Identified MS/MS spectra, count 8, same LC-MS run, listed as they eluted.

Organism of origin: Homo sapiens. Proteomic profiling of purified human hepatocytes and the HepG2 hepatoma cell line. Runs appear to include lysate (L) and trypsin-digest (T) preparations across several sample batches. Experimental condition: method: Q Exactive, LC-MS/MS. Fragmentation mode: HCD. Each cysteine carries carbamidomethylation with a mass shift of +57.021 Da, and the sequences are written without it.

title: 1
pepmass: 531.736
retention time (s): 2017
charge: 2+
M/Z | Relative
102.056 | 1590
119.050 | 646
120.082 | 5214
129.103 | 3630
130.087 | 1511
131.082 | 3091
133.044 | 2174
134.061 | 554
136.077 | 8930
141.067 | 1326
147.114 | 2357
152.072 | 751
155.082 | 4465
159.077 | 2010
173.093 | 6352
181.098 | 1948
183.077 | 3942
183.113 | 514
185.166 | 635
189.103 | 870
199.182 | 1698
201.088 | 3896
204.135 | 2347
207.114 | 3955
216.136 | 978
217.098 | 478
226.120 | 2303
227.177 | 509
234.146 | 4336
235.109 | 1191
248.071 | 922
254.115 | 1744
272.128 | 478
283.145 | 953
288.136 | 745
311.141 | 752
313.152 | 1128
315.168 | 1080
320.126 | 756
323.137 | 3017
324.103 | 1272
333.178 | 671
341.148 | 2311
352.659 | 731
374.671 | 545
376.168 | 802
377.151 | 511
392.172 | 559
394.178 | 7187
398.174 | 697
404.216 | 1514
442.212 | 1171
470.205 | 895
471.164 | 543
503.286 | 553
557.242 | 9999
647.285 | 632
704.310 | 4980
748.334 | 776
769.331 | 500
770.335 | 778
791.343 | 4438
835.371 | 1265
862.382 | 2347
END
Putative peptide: Q[Deamidated]AASFYCSK, 99%
Peak assignments: {"557.24": "y4", "136.08": "imm(Y)", "394.18": "y3", "173.09": "a2", "120.08": "imm(F)", "704.31": "y5", "791.34": "y6", "234.15": "y2", "207.11": "int. SF-CO", "183.08": "b2-H2O", "201.09": "b2", "129.10": "y1-H2O", "131.08": "int. AS-CO", "147.11": "y1", "862.38": "y7", "341.15": "b4-H2O", "133.04": "imm(C(cam))", "159.08": "int. AS", "254.12": "b3-H2O", "102.06": "a1", "130.09": "y1-NH3", "141.07": "int. AS-H2O", "324.10": "int. YC", "235.11": "int. SF", "216.14": "y2-H2O", "283.15": "int. FY-CO", "248.07": "int. CS", "376.17": "y3-H2O", "311.14": "int. FY", "352.66": "y5^2", "398.17": "int. SFY", "377.15": "y3-NH3", "272.13": "b3", "217.10": "int. SF-H2O"}

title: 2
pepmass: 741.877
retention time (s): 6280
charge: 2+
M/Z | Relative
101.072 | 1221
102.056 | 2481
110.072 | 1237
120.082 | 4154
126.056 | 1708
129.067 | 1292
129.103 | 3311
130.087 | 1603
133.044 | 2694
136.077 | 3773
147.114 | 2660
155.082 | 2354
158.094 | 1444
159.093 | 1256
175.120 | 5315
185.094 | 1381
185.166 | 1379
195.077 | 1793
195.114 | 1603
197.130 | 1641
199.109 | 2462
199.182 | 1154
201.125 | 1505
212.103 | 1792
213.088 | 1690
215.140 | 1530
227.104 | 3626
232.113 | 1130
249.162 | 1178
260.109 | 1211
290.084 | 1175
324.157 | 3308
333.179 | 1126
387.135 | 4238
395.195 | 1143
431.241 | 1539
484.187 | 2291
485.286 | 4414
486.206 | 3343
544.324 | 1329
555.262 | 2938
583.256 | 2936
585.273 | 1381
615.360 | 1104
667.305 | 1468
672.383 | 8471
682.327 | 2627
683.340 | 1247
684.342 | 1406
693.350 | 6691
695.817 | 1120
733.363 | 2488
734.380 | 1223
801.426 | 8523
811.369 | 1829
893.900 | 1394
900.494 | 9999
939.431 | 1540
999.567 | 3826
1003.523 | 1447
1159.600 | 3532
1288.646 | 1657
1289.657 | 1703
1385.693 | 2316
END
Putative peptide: PPECVVEGALNAAR, 99%
Protein match: Formimidoyltransferase-cyclodeaminase (FTCD, O95954)
Peak assignments: {"900.49": "y9", "801.43": "y8", "672.38": "y7", "693.35": "y13^2", "175.12": "y1", "387.14": "int. PEC", "999.57": "y10", "227.10": "int. PE", "1159.60": "y11", "486.21": "int. PECV", "324.16": "b3", "555.26": "a5", "583.26": "b5", "133.04": "imm(C(cam))", "682.33": "b6", "733.36": "precursor-NH3^2", "102.06": "imm(E)", "199.11": "int. PE-CO", "1385.69": "y13", "484.19": "b4", "811.37": "b7", "1289.66": "y12+i", "1288.65": "y12", "195.11": "b2", "939.43": "b9", "431.24": "y4", "158.09": "y1-NH3", "684.34": "y13-H2O^2", "585.27": "int. PECVV", "544.32": "y5", "129.07": "int. GA", "101.07": "int. GA-CO", "260.11": "int. CV", "290.08": "int. EC", "232.11": "int. CV-CO", "615.36": "y6"}

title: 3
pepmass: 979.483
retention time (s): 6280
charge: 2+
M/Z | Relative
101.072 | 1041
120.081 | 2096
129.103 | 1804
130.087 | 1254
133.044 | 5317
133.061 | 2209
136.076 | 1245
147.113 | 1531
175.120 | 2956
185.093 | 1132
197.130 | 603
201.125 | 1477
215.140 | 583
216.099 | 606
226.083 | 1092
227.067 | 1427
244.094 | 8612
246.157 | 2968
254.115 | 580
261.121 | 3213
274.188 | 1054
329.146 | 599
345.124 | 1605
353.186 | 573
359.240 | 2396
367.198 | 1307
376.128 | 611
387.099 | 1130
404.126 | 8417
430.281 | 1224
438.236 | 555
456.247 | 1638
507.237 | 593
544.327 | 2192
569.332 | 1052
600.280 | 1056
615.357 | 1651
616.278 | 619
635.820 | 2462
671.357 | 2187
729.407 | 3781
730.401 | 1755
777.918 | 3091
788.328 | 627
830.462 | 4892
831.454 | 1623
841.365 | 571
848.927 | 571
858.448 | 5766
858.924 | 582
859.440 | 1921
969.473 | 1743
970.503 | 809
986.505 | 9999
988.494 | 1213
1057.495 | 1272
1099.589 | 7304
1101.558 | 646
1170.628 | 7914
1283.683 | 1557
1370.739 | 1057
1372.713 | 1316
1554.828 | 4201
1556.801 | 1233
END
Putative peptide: DQCPSSLAIQENANALAR, 99%
Protein match: Fructose-bisphosphate aldolase B (ALDOB, P05062)
Peak assignments: {"986.51": "y9", "244.09": "b2", "404.13": "b3", "1170.63": "y11", "1099.59": "y10", "858.45": "y8", "133.04": "imm(C(cam))", "1554.83": "y15", "729.41": "y7", "777.92": "y15^2", "246.16": "y2", "175.12": "y1", "359.24": "y3", "544.33": "y5", "969.47": "y9-NH3", "615.36": "y6", "456.25": "int. PSSLA", "345.12": "int. CPS", "201.13": "int. SL", "227.07": "b2-NH3", "430.28": "y4", "185.09": "int. PS", "387.10": "b3-NH3", "226.08": "b2-H2O", "1370.74": "y13", "569.33": "int. PSSLAI", "101.07": "imm(Q)", "788.33": "b7", "376.13": "a3", "216.10": "a2", "841.37": "b8-H2O", "848.93": "y16-H2O^2"}

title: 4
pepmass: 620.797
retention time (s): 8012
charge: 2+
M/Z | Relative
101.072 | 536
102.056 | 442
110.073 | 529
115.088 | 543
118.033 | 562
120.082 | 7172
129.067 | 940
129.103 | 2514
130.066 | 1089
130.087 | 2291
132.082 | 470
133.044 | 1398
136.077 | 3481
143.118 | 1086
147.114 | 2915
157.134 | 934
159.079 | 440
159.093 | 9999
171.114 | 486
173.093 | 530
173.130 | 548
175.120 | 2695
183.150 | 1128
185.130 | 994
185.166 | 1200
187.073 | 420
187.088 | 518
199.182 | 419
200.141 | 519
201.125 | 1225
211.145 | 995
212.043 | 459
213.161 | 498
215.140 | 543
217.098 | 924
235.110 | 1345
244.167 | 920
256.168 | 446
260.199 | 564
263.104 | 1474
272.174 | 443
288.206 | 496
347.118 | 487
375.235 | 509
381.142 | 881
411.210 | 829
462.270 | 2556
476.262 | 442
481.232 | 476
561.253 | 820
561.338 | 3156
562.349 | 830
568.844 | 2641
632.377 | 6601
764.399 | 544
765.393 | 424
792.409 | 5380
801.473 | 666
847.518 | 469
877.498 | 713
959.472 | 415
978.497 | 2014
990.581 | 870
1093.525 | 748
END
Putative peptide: FDWCAVSSIR, 99%
Protein match: Carbamoyl-phosphate synthase [ammonia], mitochondrial (CPS1, P31327)
Peak assignments: {"159.09": "imm(W)", "120.08": "imm(F)", "632.38": "y6", "792.41": "y7", "561.34": "y5", "175.12": "y1", "462.27": "y4", "978.50": "y8", "263.10": "b2", "133.04": "imm(C(cam))", "235.11": "a2", "201.13": "int. SI", "143.12": "int. AV-CO", "1093.53": "y9", "173.13": "int. SI-CO", "375.24": "y3", "288.21": "y2", "347.12": "int. WC", "171.11": "int. AV", "481.23": "y8-NH3^2"}

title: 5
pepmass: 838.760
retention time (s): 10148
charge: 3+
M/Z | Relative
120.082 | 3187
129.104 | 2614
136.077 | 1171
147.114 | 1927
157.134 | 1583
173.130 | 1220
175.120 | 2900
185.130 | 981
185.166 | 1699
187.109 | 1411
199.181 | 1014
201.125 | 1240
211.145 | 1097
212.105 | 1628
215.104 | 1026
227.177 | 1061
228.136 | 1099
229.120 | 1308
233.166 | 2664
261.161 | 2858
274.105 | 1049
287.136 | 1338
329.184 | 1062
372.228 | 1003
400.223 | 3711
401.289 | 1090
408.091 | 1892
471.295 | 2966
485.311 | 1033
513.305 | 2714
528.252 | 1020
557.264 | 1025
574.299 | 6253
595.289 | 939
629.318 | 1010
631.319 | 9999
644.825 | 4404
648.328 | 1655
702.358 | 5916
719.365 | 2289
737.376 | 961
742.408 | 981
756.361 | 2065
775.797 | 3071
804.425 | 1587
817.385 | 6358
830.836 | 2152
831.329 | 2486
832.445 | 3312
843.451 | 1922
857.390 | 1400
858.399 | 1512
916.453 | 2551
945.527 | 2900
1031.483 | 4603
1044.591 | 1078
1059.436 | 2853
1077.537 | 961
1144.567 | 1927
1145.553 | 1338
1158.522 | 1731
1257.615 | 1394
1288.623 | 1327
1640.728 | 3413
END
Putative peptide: AISGAITQ[Deamidated]TPGCVLLDVDAGPSTNR, 90%; or AISGAITQTPGCVLLDVDAGPSTNR selected as M+1, 10%
Deamidation and a 13C precursor both add about 1 Da.
Protein match: Formimidoyltransferase-cyclodeaminase (FTCD, O95954)
Peak assignments, assuming the first: {"631.32": "y6", "817.39": "y8", "574.30": "y5", "702.36": "y7", "1031.48": "y10", "400.22": "b5", "175.12": "y1", "513.31": "b6", "916.45": "y9", "1144.57": "y11", "157.13": "a2", "1257.62": "b13", "329.18": "b4", "485.31": "a6", "372.23": "a5", "185.13": "b2"}

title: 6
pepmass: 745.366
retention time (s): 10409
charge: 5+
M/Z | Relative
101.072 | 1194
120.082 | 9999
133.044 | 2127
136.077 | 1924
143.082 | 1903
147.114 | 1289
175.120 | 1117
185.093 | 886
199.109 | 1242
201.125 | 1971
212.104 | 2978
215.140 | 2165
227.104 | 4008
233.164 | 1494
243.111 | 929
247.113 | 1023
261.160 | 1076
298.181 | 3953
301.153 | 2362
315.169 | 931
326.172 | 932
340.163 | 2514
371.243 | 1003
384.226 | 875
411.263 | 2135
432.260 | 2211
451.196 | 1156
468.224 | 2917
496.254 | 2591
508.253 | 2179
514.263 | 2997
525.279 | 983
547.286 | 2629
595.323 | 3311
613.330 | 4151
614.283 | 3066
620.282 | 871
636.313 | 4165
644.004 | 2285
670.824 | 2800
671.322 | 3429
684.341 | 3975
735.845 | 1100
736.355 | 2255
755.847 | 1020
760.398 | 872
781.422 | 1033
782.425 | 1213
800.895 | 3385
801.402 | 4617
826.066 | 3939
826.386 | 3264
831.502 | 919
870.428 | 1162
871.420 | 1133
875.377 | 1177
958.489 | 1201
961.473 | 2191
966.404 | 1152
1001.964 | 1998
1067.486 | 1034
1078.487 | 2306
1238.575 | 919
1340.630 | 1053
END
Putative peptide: AAATQAVPAPNQQPEVFCNQIFINNEWHDAVSR, 90%
Protein match: Aldehyde dehydrogenase, mitochondrial (ALDH2, P05091)
Peak assignments: {"120.08": "imm(F)", "801.40": "y13^2+i", "636.31": "int. PAPNQQ", "613.33": "b7", "684.34": "y6", "671.32": "y11^2+i", "800.90": "y13^2", "595.32": "b7-H2O", "614.28": "y10^2", "514.26": "b6", "468.22": "int. PNQQ", "670.82": "y11^2", "547.29": "y5", "496.25": "b6-H2O", "340.16": "int. PNQ", "301.15": "int. ATQ", "432.26": "y4", "508.25": "int. PAPNQ", "133.04": "imm(C(cam))", "1001.96": "y16^2", "143.08": "b2", "101.07": "imm(Q)", "870.43": "y7", "175.12": "y1", "735.85": "y12-NH3^2", "1340.63": "y11", "781.42": "b9", "326.17": "int. PEV", "315.17": "b4"}

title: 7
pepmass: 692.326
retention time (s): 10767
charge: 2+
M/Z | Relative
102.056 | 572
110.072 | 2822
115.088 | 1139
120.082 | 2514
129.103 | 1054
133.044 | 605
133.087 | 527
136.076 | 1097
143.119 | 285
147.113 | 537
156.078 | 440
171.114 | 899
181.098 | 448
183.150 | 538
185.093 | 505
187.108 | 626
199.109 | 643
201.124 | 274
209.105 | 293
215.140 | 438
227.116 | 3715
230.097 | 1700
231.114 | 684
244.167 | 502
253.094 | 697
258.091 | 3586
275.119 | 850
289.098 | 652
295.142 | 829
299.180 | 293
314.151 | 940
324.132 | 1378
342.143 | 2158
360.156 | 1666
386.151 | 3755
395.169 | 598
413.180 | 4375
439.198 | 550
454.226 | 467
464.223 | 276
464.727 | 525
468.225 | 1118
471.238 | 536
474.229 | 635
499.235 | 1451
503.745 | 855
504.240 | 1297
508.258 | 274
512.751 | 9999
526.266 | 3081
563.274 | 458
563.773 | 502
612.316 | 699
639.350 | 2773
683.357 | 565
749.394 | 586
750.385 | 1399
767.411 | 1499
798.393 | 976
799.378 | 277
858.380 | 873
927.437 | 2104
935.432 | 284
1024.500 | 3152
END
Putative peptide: [Gln->pyro-Glu]-QFTPCQLLADHA, 99%
Protein match: Trifunctional enzyme subunit alpha, mitochondrial (HADHA, P40939)
Peak assignments: {"512.75": "y9^2", "413.18": "y4", "386.15": "int. PCQ", "227.12": "y2", "258.09": "int. PC", "1024.50": "y9", "526.27": "y5", "110.07": "imm(H)", "639.35": "y6", "120.08": "imm(F)", "342.14": "y3", "927.44": "y8", "230.10": "int. PC-CO", "360.16": "b3", "767.41": "y7", "499.24": "int. PCQL", "750.39": "y7-NH3", "324.13": "y3-H2O", "504.24": "y9-NH3^2", "171.11": "int. TP-CO", "858.38": "b7", "503.75": "y9-H2O^2", "253.09": "int. DH", "231.11": "a2", "289.10": "int. CQ", "199.11": "int. TP", "133.04": "imm(C(cam))", "395.17": "y4-H2O", "749.39": "y7-H2O", "683.36": "int. PCQLLA", "439.20": "b4-H2O", "563.77": "y10^2+i", "563.27": "y10^2", "181.10": "int. TP-H2O", "209.11": "y2-H2O", "464.22": "y8^2", "508.26": "y5-H2O"}

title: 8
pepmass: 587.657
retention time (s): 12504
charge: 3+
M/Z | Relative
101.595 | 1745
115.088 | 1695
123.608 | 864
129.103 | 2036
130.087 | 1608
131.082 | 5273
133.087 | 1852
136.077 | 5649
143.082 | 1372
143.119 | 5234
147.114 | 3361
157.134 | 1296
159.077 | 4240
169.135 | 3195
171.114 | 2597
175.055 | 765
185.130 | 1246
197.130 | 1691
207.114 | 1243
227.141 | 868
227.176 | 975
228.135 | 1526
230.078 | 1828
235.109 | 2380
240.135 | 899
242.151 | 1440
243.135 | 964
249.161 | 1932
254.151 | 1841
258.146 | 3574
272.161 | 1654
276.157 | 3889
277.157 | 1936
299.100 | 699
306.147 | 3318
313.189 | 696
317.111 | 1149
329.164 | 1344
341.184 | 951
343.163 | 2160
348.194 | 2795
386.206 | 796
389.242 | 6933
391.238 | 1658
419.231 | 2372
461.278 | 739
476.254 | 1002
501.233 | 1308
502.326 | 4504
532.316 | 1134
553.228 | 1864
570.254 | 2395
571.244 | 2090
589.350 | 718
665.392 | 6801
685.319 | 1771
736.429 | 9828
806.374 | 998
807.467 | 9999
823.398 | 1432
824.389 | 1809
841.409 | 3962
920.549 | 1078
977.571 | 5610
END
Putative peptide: SALNDSPVGLAAYILEK, 99%
Protein match: Epoxide hydrolase 1 (EPHX1, P07099)
Peak assignments: {"807.47": "y7", "736.43": "y6", "389.24": "y3", "665.39": "y5", "136.08": "imm(Y)", "977.57": "y9", "131.08": "a2", "143.12": "int. GL-CO", "502.33": "y4", "159.08": "b2", "841.41": "b9", "276.16": "y2", "258.15": "y2-H2O", "147.11": "y1", "306.15": "int. AAY", "169.14": "int. PV-CO", "348.19": "int. AYI", "171.11": "int. GL", "570.25": "b6-H2O", "235.11": "int. AY", "419.23": "int. LAAY", "343.16": "int. LND", "571.24": "b6-NH3", "129.10": "y1-H2O", "277.16": "int. YI", "249.16": "int. YI-CO", "254.15": "b3-H2O", "230.08": "int. ND", "824.39": "b9-NH3", "685.32": "b7", "115.09": "int. AA-CO", "197.13": "int. PV", "272.16": "b3", "130.09": "y1-NH3", "228.14": "int. LN", "242.15": "int. GLA", "823.40": "b9-H2O", "143.08": "int. AA", "501.23": "b5", "157.13": "int. AL-CO", "185.13": "int. AL", "207.11": "int. AY-CO", "317.11": "int. NDS", "920.55": "y8", "227.18": "int. IL", "243.14": "int. LE", "341.18": "int. SPVG", "386.21": "b4", "461.28": "int. AYIL", "299.10": "int. NDS-H2O", "313.19": "int. GLAA"}